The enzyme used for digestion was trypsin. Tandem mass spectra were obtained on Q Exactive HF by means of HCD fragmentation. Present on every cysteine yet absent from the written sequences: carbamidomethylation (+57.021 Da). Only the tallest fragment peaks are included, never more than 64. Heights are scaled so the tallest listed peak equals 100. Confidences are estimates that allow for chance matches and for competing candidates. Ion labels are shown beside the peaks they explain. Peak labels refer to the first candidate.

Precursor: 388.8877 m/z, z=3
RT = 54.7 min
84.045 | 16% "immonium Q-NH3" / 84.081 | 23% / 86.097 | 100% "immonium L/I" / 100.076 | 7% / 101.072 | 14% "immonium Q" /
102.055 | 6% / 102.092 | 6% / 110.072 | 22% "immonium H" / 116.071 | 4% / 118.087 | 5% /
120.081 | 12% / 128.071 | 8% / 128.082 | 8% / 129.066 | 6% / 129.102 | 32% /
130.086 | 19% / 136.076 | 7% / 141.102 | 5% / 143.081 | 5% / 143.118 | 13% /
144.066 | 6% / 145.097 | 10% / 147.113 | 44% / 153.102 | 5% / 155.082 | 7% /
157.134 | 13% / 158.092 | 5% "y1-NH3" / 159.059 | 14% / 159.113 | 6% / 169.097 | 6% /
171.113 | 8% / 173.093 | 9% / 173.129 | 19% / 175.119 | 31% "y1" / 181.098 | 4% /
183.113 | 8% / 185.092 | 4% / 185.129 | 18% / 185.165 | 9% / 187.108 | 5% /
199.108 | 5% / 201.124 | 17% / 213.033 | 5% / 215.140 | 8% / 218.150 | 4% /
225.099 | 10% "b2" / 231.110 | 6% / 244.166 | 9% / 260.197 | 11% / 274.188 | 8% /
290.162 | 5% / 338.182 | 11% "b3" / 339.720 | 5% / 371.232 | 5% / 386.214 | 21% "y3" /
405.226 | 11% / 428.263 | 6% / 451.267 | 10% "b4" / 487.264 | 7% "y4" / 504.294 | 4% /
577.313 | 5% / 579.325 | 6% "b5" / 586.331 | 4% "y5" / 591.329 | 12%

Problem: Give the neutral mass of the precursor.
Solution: It is 1163.641 Da, since (m/z − 1.00728) × 3 gives that value.

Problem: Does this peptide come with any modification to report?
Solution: No, nothing to report.

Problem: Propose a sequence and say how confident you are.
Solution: HSLLQVTPNR
Probability: 0.99

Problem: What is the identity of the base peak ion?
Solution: The peak at m/z 86.097 comes from immonium L/I, that is, the immonium ion of leucine or isoleucine.

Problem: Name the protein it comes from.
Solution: Major sperm protein (vpr-1, O44782, Caenorhabditis elegans), residues 5 to 14.

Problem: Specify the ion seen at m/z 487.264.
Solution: That's y4 at m/z 487.264, in other words the last 4 residues (TPNR), charge 1+.

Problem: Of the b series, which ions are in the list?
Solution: b2, b3, b4 and b5.